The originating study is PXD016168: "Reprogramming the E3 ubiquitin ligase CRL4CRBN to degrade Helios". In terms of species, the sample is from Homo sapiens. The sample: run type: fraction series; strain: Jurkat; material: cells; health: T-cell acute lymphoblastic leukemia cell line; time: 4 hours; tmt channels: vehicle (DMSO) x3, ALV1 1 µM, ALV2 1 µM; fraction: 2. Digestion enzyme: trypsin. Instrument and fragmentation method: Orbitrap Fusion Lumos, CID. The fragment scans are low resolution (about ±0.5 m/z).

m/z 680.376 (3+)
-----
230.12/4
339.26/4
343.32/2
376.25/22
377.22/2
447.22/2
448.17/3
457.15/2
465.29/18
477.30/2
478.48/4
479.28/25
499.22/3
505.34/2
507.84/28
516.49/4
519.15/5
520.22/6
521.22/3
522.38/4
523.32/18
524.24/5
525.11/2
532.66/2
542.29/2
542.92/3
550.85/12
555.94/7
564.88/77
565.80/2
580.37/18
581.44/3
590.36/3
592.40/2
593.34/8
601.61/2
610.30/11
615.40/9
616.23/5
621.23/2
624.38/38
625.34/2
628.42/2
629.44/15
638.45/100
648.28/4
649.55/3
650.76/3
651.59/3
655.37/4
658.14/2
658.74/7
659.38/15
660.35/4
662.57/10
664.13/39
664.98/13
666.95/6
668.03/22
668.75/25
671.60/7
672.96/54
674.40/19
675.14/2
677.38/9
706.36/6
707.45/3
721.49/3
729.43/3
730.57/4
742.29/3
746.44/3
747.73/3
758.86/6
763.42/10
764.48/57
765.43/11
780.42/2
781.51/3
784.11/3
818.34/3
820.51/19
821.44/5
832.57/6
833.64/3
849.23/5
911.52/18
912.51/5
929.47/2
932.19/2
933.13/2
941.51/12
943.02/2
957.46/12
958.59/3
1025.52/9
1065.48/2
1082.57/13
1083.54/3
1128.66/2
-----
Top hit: [TMT6plex]-LYSIGGHGNFSPGFK[TMT6plex] (confidence 99%)
PTMs: a TMT 6/10/11-plex tag on the N-terminus and a TMT 6/10/11-plex tag on K15; Molecular formula: C90[13C]8H145N21[15N]2O24; Monoisotopic mass: 2038.1042 Da; Matched intensity: 61%; Protein match: Kelch-like protein 11 (KLHL11, Q9NVR0); Position in protein: 455-469; Organism: Homo sapiens; Residues the ladder does not order: Y2-S3
Fragment matches: 343.32 = b1; 376.25 = y1; 377.22 = y1 M+1; 479.28 = b7 2+; 505.34 = y2-H2O; 507.84 = b8 2+; 523.32 = y2; 524.24 = y2 M+1; 564.88 = b9 2+; 580.37 = y3; 581.44 = y3 M+1; 593.34 = b3; 610.30 = y9 2+; 629.44 = b10-H2O 2+; 638.45 = b10 2+; 659.38 = y4-H2O; 672.96 = b11-H2O 2+; 674.40 = p-H2O 3+; 677.38 = y4; 706.36 = b4; 707.45 = b4 M+1; 763.42 = b5; 764.48 = y5; 765.43 = y5 M+1; 820.51 = b6; 821.44 = b6 M+1; 911.52 = y6; 912.51 = y6 M+1; 957.46 = b7; 958.59 = b7 M+1; 1025.52 = y7; 1082.57 = y8; 1083.54 = y8 M+1; 1128.66 = b9